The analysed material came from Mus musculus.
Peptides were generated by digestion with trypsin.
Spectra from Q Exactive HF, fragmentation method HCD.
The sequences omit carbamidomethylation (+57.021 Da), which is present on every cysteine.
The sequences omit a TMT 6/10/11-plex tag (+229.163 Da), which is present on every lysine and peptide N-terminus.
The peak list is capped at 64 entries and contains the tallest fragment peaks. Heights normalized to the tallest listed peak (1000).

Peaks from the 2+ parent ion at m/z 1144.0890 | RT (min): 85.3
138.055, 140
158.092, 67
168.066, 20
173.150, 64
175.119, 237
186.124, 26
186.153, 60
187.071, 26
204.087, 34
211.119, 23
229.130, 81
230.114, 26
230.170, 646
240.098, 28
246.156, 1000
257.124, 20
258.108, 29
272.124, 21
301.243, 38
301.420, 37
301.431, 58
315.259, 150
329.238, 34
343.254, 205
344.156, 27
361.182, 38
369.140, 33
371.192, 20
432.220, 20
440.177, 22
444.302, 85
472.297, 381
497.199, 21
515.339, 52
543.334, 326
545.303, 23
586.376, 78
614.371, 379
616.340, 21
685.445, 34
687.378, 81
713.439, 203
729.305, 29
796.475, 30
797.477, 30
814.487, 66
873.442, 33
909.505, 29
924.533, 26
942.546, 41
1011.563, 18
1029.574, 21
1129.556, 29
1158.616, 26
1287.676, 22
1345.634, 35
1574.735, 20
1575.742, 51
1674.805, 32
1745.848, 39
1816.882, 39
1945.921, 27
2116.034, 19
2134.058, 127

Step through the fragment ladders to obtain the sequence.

The neutral mass is 2286.163 Da for the 2+ precursor at m/z 1144.0890.

y series | from C-terminus | start H2O + H+ (19.018):
y1 175.119: +156.101 = R
y2 246.156: +71.037 = A
y3 361.182: +115.026 = D
y4 432.220: +71.038 = A
y5 545.303: +113.083 = L/I
y6 616.340: +71.037 = A
y7 687.378: +71.038 = A
y? 873.442: +186.064 = a gap consistent with W, or A + D, or E + G
y? 1129.556: +256.114 = perhaps Q + Q
y? 1345.634: +216.078 = a gap consistent with D + T, or E + S
y? 1574.735: +229.101 = a gap consistent with Q + T
Difference between MH+ and the last y ion: 712.44 = a gap, left open

b series from the N-terminal end, starting value H+ (1.007):
b1 343.254: +342.247 = L/I with the terminal +229.16
b2 472.297: +129.043 = E
b3 543.334: +71.037 = A
b4 614.371: +71.037 = A
b5 713.439: +99.068 = V
b6 814.487: +101.048 = T
b7 942.546: +128.059 = Q
b8 1029.574: +87.028 = S
b9 1158.616: +129.042 = E

From these steps alone: LEAAVTQSE(256.114 Da)(186.064 Da)AALADAR. I and L are not distinguished.

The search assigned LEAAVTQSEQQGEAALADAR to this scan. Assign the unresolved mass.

256.114: QQ, 256.117 by calculation
186.064: GE, 186.064 by calculation
The whole peptide comes to 2286.165 Da, against 2286.163 measured.

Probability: 0.99
Ions assigned: y1 (175.119), y2 (246.156), y3 (361.182), y4 (432.220), y5 (545.303), y6 (616.340), y7 (687.378), y9 (873.442), y11 (1129.556), y13 (1345.634), y15 (1574.735), b1 (343.254), b2 (472.297), b3 (543.334), b4 (614.371), b5 (713.439), b6 (814.487), b7 (942.546), b8 (1029.574), b9 (1158.616), y1-NH3 (158.092), y2-NH3 (229.130), y3-NH3 (344.156), b6-H2O (796.475), b7-H2O (924.533), b8-H2O (1011.563), a1 (315.259), a2 (444.302), a3 (515.339), a4 (586.376), a5 (685.445), internal GE (187.071), internal TQ (230.114), internal EQ-H2O (240.098), internal QQ (257.124), internal EQ (258.108), internal EAA (272.124), internal EAAV (371.192), cleaved tag (230.170), b6-H2O M+1 (797.477)